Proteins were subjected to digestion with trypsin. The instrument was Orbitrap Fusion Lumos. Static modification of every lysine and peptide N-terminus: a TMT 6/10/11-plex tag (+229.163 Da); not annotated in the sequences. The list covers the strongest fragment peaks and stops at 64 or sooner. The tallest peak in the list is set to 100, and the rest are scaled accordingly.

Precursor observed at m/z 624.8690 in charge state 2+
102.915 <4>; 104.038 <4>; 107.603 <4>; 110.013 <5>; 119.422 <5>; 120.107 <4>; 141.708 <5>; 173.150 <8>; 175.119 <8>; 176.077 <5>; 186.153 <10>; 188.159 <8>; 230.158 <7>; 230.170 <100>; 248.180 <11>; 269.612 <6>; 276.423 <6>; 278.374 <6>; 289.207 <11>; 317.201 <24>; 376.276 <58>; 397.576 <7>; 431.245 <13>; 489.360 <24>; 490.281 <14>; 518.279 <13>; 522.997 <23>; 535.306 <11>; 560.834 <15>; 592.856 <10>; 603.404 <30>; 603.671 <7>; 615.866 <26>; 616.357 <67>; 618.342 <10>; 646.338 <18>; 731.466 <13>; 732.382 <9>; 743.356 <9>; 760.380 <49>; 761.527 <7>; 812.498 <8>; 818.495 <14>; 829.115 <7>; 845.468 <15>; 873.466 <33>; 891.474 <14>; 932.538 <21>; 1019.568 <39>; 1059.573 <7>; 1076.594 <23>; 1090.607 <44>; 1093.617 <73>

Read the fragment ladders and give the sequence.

A neutral mass of 1247.723 Da follows from the precursor at m/z 624.8690 with charge 2+.

y ladder (C-terminus first), start = water + proton (19.018):
y1 376.276: +357.258 = K(+229.16)
y2 489.360: +113.084 = L/I
y3 603.404: +114.044 = N
y4 731.466: +128.062 = Q
y5 818.495: +87.029 = S
y6 932.538: +114.043 = N
Delta mass, final y ion to intact peptide (MH+): 316.19 = S with the terminal +229.16

b ions, from the N-terminus, starting at a proton (1.007):
b1 317.201: +316.194 = S with the terminal +229.16
b2 431.245: +114.044 = N
b3 518.279: +87.034 = S
b4 646.338: +128.059 = Q
b5 760.380: +114.042 = N
b6 873.466: +113.086 = L/I
From the final b ion to the whole peptide (MH+ minus water): 357.25 = K(+229.16)

The matched sequence, SNSQNIK, has a theoretical mass of 1247.724 Da. The ladders do not distinguish L from I.

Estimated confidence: confident
Peak assignments: cleaved tag at 230.170; a1 at 289.207; b1 at 317.201; y1 at 376.276; b2 at 431.245; y2 at 489.360; a3 at 490.281; b3 at 518.279; y3 at 603.404; parent-H2O++ at 615.866; parent-NH3++ at 616.357; a4 at 618.342; b4 at 646.338; y4 at 731.466; a5 at 732.382; b5-NH3 at 743.356; b5 at 760.380; y5 at 818.495; a6 at 845.468; b6 at 873.466; y6 at 932.538